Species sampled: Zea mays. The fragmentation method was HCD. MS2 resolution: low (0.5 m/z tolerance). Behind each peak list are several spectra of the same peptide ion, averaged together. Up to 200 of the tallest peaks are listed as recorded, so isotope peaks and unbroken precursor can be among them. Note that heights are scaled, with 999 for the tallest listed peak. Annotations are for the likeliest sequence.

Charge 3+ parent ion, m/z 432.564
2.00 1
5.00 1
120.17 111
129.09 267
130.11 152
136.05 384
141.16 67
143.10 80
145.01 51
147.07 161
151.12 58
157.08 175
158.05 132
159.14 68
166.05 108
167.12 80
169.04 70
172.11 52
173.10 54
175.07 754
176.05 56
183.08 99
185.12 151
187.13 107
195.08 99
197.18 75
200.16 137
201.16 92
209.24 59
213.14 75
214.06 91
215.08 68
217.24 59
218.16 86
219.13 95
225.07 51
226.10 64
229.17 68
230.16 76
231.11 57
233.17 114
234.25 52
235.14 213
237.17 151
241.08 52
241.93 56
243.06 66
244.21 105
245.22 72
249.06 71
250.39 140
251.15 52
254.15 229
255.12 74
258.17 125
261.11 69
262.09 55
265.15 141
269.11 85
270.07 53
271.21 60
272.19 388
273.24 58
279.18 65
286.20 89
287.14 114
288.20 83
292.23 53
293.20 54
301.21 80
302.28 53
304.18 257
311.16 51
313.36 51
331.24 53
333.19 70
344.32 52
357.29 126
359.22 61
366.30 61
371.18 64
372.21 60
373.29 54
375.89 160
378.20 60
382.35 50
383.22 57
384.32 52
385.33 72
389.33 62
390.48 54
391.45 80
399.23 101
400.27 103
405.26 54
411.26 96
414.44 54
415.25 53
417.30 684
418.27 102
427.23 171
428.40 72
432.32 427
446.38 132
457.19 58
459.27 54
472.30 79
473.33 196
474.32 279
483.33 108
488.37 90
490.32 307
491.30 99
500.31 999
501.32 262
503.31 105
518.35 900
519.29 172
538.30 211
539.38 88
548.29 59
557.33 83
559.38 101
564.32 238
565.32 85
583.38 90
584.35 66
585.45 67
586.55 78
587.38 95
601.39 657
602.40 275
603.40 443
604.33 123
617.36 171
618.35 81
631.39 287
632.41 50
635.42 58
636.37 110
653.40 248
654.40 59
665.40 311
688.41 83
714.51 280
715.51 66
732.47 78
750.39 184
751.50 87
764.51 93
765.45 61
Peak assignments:
ion	m/z
b4-H2O	500.31
b4	518.35
y1	175.07
y3 or b3	417.30
immonium Y	136.05
y5	665.40
a4	490.32
b5	631.39
y2	304.18
y4	564.32
b2	254.15
b4 isotope	519.29
b2-NH3	237.17
y2-NH3	287.14
b3-NH3 or y3-NH3	400.27
b3-H2O or y3-H2O	399.23
y2-H2O	286.20
y4 isotope	565.32
b6	732.47
b5 isotope	632.41
Call: RPYTITM[+15.9949]IER
Conf.: 99%
Modifications: oxidation on M7
Residues whose order the peaks leave open: R1-P2, Y3-T4, M7-I8